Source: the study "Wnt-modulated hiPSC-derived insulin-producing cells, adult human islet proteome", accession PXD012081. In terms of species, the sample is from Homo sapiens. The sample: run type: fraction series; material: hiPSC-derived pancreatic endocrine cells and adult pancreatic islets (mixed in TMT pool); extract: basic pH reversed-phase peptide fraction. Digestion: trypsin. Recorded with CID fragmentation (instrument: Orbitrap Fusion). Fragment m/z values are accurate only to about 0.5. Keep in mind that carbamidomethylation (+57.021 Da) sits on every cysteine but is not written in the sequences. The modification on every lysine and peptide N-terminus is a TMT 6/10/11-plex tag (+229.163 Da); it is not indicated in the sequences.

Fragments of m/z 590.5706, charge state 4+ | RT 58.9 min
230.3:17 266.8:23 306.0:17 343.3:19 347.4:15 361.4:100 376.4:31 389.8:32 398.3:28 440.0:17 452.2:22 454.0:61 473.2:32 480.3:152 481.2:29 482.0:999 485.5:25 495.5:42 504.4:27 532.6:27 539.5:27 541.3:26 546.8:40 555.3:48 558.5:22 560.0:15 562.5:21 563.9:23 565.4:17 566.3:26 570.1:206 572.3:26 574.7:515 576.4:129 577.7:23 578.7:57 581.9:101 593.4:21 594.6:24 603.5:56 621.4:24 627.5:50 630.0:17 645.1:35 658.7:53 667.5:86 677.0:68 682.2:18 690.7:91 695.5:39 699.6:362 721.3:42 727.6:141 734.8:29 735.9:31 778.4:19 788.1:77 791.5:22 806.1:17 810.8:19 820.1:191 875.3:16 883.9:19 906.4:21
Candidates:
#1 LHLQGQTM[Oxidation]QDPFGEKR - 99%
Modifications: oxidation on M8 | Elemental formula: C97[13C]8H169N27[15N]2O30S | Theoretical neutral mass: 2358.2520 Da | Matched intensity: 50% | Bond coverage: 8 of 15 | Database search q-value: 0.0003 | Protein: Ubiquitin-conjugating enzyme E2 Z (UBE2Z, Q9H832) | Location: 290-305 | Precursor neutral mass: 2358.253 Da | Residues the ladder does not order: L1-H2, Q9-D10, P11-R16
Explained peaks: 482.0 y6(2+), 603.5 y8(2+), 677.0 y9(2+), 727.6 y10(2+), 791.5 y11(2+), 820.1 y12(2+), 480.3 b2, 593.4 b3, 721.3 b4, 361.4 b4(2+), 906.4 b6, 699.6 b10(2+), 690.7 b10-18(2+) or b10-17(2+), 481.2 b2 M+1